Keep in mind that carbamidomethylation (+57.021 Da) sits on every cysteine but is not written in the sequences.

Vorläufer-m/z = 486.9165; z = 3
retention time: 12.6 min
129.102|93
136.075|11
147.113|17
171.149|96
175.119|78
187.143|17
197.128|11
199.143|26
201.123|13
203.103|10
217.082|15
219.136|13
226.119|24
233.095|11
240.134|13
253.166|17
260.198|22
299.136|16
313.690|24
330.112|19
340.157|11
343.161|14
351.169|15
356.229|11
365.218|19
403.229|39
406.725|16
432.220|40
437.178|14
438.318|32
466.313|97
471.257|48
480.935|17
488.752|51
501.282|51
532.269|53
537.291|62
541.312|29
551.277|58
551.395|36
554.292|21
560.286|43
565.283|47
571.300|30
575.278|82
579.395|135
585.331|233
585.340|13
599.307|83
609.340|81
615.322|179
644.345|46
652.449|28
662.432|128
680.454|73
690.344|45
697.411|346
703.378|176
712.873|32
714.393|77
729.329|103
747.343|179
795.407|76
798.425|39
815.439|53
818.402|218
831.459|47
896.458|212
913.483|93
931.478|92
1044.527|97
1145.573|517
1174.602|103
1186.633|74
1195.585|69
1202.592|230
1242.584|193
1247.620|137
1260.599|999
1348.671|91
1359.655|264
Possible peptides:
1. VVDTMTDAPRPTR	99%
Explained intensity: 41% | Cleavages seen: 8 of 12 | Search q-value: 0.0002 | Taxon: Chlamydomonas reinhardtii | Residues the ladder does not order: P9-T12
Assigned peaks: 175.119 [y1 +R], 313.690 [y5^2], 697.411 [y6 +A], 406.725 [y7^2 +D], 913.483 [y8 +T], 1044.527 [y9 +M], 1145.573 [y10 +T], 1260.599 [y11 +D], 199.143 [b2 +VV], 609.340 [y5-NH3], 795.407 [y7-NH3], 896.458 [y8-NH3], 1242.584 [y11-H2O], 171.149 [a2], 217.082 [internal-DT], 233.095 [internal-TM]

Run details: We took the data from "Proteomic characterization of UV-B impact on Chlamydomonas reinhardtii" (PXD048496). Sample origin: Chlamydomonas reinhardtii. Experimental condition: material: cells, membrane-enriched pellet; treatment: UV-B; time: 16 h; medium: High Salt Medium. The protease here was trypsin. Spectra were acquired on Q Exactive HF.